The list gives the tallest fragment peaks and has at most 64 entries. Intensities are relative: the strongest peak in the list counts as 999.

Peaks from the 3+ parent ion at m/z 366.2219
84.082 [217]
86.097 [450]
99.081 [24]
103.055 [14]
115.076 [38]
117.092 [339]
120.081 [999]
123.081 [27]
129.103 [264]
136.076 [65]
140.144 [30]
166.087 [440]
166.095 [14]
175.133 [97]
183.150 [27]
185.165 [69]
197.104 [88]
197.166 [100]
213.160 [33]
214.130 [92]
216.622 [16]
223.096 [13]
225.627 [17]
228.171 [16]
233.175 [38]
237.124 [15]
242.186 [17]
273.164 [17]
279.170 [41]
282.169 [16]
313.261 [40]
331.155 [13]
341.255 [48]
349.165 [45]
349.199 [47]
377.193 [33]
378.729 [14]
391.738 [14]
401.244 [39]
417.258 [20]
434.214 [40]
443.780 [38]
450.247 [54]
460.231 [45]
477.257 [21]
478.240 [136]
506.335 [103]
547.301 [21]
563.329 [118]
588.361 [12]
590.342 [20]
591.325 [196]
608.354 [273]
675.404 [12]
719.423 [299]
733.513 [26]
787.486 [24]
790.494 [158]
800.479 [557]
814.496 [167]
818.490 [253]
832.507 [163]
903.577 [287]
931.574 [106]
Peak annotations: 166.087: y1, 279.170: y2, 506.335: y4, 214.130: b2, 377.193: b3, 478.240: b4, 591.325: b5, 719.423: b6, 818.490: b7, 931.574: b8, 197.104: b2-NH3, 460.231: b4-H2O, 800.479: b7-H2O, 349.199: a3, 450.247: a4, 563.329: a5, 790.494: a7, 903.577: a8, 185.165: internal VL-CO, 213.160: internal VL, 228.171: internal KV, 242.186: internal IK, 341.255: internal IKV, 84.082: immonium K-NH3, 86.097: immonium L/I, 120.081: immonium F, 136.076: immonium Y
Leading candidate: GRYTIKVLF
Match confidence: 0.99
Calculated monoisotopic mass: 1095.6441 Da; Share of listed intensity explained: 70%; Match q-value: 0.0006; Source protein: Filamin-B (FLNB, O75369); Residues: 817-825; Measured neutral mass: 1095.644 Da; Order not shown by the fragments: G1-R2

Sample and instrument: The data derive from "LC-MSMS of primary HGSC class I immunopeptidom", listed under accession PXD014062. Biological source: Homo sapiens. The sample: material: ovarian tumor tissue; clinical group: high-grade serous ovarian carcinoma; extract: MHC class I immunoprecipitated peptides (W6/32). Take into account that no protease digestion was applied to these peptides. What were the spectra measured on? Q Exactive HF.